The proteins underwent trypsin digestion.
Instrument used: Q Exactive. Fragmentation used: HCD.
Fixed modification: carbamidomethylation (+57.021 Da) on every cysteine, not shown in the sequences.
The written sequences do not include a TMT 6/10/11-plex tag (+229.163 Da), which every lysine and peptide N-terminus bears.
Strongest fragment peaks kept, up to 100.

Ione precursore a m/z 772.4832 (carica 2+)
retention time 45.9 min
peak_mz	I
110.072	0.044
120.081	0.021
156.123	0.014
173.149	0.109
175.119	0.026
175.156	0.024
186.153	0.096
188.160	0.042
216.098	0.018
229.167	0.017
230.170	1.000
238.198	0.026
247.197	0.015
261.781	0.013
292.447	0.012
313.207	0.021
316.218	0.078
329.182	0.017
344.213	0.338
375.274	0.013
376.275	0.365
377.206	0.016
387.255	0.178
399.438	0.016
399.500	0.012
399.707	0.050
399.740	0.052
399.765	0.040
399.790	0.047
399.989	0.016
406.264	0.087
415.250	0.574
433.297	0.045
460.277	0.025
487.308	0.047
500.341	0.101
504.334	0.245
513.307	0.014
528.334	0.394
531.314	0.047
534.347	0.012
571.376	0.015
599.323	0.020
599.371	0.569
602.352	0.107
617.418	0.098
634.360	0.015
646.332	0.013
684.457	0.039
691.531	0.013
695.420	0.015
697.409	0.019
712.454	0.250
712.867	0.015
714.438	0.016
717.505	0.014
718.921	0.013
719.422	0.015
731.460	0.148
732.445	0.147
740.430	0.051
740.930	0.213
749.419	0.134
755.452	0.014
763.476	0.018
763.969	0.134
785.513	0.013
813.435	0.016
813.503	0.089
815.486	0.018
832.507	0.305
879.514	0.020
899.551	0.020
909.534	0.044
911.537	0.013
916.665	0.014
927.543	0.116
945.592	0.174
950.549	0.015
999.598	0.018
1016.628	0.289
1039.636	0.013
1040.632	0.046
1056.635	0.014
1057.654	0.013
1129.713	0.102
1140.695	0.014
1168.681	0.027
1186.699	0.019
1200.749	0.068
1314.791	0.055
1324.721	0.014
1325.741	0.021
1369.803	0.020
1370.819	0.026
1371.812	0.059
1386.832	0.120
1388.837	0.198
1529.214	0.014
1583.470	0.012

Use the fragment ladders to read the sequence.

A neutral mass of 1542.952 Da follows from the precursor at m/z 772.4832 with charge 2+.

y series (read from the C-terminus; start 19.018, water plus a proton):
y1 376.275: +357.257 = K(+229.16)
y2 504.334: +128.059 = Q
y3 617.418: +113.084 = L/I
y4 731.460: +114.042 = N
y5 832.507: +101.047 = T
y6 945.592: +113.085 = L/I
y7 1016.628: +71.036 = A
y8 1129.713: +113.085 = L/I
y9 1200.749: +71.036 = A
From: last y ion; to: whole peptide (MH+); difference: 343.21 = N with the terminal +229.16

Here is the b series, read from the N-terminus and starting from a proton (1.007):
b1 344.213: +343.206 = N with the terminal +229.16
b2 415.250: +71.037 = A
b3 528.334: +113.084 = L/I
b4 599.371: +71.037 = A
b5 712.454: +113.083 = L/I
b6 813.503: +101.049 = T
b7 927.543: +114.040 = N
b8 1040.632: +113.089 = L/I
b9 1168.681: +128.049 = Q
Beyond the last b ion, up to the whole peptide (MH+, less water): 357.27 = K(+229.16)

Spectrum assigned to NAIAITNLQK (calc. 1542.950 Da). Telling L from I takes more than these masses.

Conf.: 0.99
Fragment ions: 216.10 int(TN), 230.17 intact tag, 316.22 a1, 329.18 int(ITN), 344.21 b1, 376.28 y1, 387.26 a2, 415.25 b2, 487.31 y2-NH3, 500.34 a3, 504.33 y2, 528.33 b3, 571.38 a4, 599.37 b4, 617.42 y3, 684.46 a5, 712.45 b5, 714.44 y4-NH3, 731.46 y4, 763.48 p-H2O^2+, 763.97 p-NH3^2+, 785.51 a6, 813.50 b6, 815.49 y5-NH3, 832.51 y5, 899.55 a7, 909.53 b7-H2O, 927.54 b7, 945.59 y6, 999.60 y7-NH3, 1016.63 y7, 1040.63 b8, 1129.71 y8, 1140.70 a9, 1168.68 b9, 1200.75 y9